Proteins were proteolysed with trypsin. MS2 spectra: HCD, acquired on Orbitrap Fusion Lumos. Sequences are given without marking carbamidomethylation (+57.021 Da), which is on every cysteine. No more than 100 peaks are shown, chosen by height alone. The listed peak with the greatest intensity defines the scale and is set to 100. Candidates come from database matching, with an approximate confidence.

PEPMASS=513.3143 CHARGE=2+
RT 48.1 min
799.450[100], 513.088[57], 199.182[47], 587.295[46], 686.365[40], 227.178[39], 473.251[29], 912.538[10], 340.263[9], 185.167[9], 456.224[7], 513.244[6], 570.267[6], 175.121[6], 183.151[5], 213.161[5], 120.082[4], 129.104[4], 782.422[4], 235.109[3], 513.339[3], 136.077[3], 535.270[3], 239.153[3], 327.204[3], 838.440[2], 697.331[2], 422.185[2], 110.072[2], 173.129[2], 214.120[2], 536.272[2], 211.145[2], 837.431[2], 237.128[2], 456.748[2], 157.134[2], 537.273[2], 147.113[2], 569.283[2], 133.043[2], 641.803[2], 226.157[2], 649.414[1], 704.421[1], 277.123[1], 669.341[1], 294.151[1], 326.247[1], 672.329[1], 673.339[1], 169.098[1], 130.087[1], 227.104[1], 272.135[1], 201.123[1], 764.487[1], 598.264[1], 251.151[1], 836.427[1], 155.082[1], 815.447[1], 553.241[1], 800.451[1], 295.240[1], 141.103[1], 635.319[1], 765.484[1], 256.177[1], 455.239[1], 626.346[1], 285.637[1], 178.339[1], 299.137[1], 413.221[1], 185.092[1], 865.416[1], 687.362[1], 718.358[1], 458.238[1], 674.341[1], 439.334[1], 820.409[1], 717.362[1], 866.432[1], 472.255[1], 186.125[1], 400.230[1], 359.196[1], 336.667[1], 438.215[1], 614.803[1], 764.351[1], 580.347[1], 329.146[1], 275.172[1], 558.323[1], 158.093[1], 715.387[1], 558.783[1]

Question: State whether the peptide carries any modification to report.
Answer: None to report.

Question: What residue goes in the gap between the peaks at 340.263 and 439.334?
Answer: The residue matching the gap of 99.071 is valine (V), residue mass 99.068.

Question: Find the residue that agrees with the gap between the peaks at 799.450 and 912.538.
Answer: The step is 113.088; leucine or isoleucine (L/I) has residue mass 113.084 and matches it.

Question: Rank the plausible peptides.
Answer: IILVNPSNR
Conf.: very strong, 99%

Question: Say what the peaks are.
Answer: 175.121 [y1], 473.251 [y4], 237.128 [y4^2+], 587.295 [y5], 294.151 [y5^2+], 686.365 [y6], 799.450 [y7], 400.230 [y7^2+], 912.538 [y8], 227.178 [b2], 340.263 [b3], 439.334 [b4], 158.093 [y1-NH3], 272.135 [y2-NH3], 455.239 [y4-H2O], 456.224 [y4-NH3], 569.283 [y5-H2O], 570.267 [y5-NH3], 285.637 [y5-NH3^2+], 669.341 [y6-NH3], 782.422 [y7-NH3], 199.182 [a2], 185.092 [int PS], 185.167 [int LV-CO], 186.125 [int VN-CO], 213.161 [int LV], 214.120 [int VN], 299.137 [int NPS], 326.247 [int ILV], 327.204 [int LVN], 687.362 [y6 isotope], 800.451 [y7 isotope]

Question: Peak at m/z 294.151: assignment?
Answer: m/z 294.151 is y5^2+: the last 5 residues (NPSNR), charge 2+.

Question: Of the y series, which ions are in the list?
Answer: y1, y4, y5, y6, y7 and y8.

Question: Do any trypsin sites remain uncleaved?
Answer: No, none.

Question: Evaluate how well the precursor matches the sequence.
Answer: The calculated m/z comes out at 513.3087, for an error of +10.8 ppm.